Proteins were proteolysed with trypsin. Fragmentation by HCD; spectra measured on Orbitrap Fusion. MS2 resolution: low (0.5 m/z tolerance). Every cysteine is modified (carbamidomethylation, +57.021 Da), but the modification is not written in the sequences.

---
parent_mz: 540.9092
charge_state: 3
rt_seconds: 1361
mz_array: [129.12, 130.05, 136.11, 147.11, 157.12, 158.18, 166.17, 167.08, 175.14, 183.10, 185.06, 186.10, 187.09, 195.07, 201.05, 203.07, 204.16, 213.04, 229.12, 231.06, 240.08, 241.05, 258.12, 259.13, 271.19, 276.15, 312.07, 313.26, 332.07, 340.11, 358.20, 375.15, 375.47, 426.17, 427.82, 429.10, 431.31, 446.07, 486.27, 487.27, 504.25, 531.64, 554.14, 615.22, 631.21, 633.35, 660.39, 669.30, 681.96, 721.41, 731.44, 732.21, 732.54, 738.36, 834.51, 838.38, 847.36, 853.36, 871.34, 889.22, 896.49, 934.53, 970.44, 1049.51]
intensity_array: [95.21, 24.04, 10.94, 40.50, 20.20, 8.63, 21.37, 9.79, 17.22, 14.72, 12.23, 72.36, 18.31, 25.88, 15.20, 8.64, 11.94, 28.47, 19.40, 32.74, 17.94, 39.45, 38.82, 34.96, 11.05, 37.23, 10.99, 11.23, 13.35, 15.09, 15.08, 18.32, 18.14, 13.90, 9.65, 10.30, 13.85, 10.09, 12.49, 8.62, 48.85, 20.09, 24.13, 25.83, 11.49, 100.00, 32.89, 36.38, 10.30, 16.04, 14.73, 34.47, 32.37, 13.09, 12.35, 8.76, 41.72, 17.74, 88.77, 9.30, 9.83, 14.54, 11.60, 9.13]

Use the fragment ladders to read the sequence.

Precursor: m/z 540.9092; charge: 3+; neutral mass: 1619.706 Da.

y series, read from the C-terminus, beginning at water plus a proton (19.018):
y1 147.11: +128.09 = K/Q
y2 276.15: +129.04 = E
y3 375.15: +99.00 = V
y4 504.25: +129.10 = E
y5 633.35: +129.10 = E
y6 732.21: +98.86 = V
y7 847.36: +115.15 = D
y8 934.53: +87.17 = S
y9 1049.51: +114.98 = D
From: last y ion; to: whole peptide (MH+); difference: 571.20 = a gap that this step does not resolve

That gives [gap 571.20]DSDVEEVE(K/Q); these steps do not settle the rest.

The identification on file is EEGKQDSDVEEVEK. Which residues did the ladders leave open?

EEGKQ accounts for the 571.20 gap (calc. 571.260).
Its calculated mass is 1619.716 Da, and the precursor gives 1619.706.

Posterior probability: 99%
Identified fragments: 147.11: y1; 276.15: y2; 375.15: y3; 504.25: y4; 633.35: y5; 732.21: y6; 847.36: y7; 934.53: y8; 1049.51: y9; 681.96: y12^2; 129.12: y1-18; 258.12: y2-18; 358.20: y3-17; 241.05: b2-18; 426.17: b4-18; 669.30: b6-18; 871.34: b8-18; 970.44: b9-18; 231.06: a2